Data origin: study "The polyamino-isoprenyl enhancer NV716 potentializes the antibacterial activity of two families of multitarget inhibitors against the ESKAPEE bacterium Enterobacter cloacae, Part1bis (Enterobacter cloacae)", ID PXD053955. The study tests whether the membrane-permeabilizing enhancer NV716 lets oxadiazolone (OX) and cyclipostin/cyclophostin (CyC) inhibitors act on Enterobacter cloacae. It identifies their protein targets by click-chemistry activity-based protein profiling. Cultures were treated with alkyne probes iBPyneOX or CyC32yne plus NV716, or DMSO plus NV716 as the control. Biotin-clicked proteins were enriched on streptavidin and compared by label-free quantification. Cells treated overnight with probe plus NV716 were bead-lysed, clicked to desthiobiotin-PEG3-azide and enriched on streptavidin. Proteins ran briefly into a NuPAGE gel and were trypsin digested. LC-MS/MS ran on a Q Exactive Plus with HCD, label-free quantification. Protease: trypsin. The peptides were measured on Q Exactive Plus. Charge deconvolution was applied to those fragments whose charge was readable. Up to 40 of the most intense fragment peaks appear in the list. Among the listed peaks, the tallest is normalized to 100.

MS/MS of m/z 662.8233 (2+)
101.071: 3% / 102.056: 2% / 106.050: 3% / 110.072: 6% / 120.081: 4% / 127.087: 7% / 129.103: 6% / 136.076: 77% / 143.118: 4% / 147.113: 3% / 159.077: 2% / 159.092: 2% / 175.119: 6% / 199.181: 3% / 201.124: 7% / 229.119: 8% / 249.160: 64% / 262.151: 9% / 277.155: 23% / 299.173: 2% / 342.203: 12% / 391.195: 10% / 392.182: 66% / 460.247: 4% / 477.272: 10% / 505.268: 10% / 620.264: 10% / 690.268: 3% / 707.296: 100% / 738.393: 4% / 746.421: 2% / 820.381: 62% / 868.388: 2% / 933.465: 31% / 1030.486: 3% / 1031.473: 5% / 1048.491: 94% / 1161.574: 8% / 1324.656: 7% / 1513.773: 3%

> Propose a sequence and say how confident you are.
YLDLISNDESR, probability 0.99

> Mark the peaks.
imm(E) 102.056; imm(Y) 136.076; y1+ 175.119; internal-IS 201.124; internal-LD 229.119; a2+ 249.160; y2+ 262.151; b2+ 277.155; internal-LDL 342.203; y3+ 391.195; b3+ 392.182; a4+ 477.272; b4+ 505.268; y5+ 620.264; y6-NH3+ 690.268; y6+ 707.296; y7+ 820.381; y8+ 933.465; y9-H2O+ 1030.486; y9-NH3+ 1031.473; y9+ 1048.491; y10+ 1161.574

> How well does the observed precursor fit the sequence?
Compared with the calculated m/z (662.8226), the error amounts to +1.0 ppm.

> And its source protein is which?
Lysine--tRNA ligase (lysS, A0A6S5JWU2), residues 171 to 181; number of other genes with the same peptide: 1.

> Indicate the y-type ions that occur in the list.
y1, y2, y3, y5, y6, y7, y8, y9 and y10.

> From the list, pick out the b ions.
b2, b3 and b4.